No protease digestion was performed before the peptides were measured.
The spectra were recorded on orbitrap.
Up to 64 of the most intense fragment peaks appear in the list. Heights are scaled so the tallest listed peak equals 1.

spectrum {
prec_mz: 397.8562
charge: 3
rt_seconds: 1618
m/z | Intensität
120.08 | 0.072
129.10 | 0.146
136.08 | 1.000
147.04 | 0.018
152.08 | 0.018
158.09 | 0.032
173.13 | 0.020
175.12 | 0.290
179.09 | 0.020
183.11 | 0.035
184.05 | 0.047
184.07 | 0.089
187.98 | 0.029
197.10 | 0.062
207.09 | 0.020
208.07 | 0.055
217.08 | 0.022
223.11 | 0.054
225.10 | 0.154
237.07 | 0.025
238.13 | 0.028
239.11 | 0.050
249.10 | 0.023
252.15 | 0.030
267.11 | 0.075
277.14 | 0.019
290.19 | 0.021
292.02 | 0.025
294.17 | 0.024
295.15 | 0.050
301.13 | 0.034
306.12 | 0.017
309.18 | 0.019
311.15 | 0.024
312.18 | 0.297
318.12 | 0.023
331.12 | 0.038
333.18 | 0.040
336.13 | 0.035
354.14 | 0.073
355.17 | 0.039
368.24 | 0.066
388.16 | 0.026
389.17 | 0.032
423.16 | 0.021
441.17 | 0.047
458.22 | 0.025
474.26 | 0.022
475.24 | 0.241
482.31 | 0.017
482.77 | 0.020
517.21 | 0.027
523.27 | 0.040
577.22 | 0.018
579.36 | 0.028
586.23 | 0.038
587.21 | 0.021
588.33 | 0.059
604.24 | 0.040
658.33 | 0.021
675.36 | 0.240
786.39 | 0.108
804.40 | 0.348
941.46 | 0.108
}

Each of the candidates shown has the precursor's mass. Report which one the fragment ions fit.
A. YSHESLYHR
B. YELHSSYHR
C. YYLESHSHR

A
b and y ions with a match: 11 for A, 4 for B and 2 for C.

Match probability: 0.99
Peak annotations: 175.12: y1; 312.18: y2; 475.24: y3; 238.13: y3(2+); 588.33: y4; 675.36: y5; 804.40: y6; 941.46: y7; 388.16: b3; 517.21: b4; 604.24: b5; 158.09: y1-17; 294.17: y2-18; 295.15: y2-17; 458.22: y3-17; 658.33: y5-17; 786.39: y6-18; 586.23: b5-18; 223.11: a2; 197.10: internal SH-28; 207.09: internal SH-18; 217.08: internal ES; 225.10: internal SH; 239.11: internal HE-28; 249.10: internal HE-18; 267.11: internal HE; 301.13: internal YH; 336.13: internal SHE-18; 354.14: internal SHE; 441.17: internal SHES; 136.08: Imm-Y